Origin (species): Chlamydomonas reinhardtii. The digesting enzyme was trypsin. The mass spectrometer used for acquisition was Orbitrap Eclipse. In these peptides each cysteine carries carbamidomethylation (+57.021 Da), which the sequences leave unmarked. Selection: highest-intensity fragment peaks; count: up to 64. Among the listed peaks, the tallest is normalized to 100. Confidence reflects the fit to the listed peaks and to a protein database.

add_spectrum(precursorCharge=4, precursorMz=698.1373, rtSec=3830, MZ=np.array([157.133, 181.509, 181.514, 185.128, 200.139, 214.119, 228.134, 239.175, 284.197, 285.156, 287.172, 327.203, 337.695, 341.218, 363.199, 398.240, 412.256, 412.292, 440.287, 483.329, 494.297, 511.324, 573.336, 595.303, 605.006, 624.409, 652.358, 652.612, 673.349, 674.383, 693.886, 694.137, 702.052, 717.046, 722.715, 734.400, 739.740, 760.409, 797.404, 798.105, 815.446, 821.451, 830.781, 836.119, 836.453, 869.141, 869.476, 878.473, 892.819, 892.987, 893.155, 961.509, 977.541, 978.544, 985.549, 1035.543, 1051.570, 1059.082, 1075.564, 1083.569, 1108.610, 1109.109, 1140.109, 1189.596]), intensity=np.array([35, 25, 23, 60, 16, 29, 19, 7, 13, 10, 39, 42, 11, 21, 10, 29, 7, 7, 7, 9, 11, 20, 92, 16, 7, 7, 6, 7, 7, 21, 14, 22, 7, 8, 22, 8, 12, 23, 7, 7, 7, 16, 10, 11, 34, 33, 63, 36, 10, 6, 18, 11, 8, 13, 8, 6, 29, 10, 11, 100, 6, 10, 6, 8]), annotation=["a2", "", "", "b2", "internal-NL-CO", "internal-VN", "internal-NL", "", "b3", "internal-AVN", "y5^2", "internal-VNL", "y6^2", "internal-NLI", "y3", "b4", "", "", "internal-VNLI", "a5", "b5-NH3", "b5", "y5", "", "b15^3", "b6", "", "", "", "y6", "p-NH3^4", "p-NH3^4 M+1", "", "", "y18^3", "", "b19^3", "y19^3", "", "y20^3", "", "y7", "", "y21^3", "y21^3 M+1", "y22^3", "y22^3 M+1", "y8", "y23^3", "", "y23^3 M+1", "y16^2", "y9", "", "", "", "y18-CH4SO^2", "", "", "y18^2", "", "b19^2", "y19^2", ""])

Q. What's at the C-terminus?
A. Arginine, symbol R.

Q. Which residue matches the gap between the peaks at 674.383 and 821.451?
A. The two peaks differ by 147.068; this matches phenylalanine (F), residue mass 147.068.

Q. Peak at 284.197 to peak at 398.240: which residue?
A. The gap is 114.043, which matches asparagine (N), residue mass 114.043.

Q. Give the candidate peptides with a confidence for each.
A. LAVNLIPFPRLHFFM[Oxidation]VGFTPLTSR (firm, 99%)

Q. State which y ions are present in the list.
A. y3, y5, y6, y7, y8, y9, y16, y18, y19, y20, y21, y22 and y23.

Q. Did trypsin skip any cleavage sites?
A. The peptide has 1, after R10.

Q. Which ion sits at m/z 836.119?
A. m/z 836.119 is due to y21^3, that is, the last 21 residues (NLIPFPRLHFFMVGFTPLTSR), charge 3+.

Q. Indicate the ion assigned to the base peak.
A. m/z 1083.569 = y18^2; the last 18 residues (PFPRLHFFMVGFTPLTSR), charge 2+.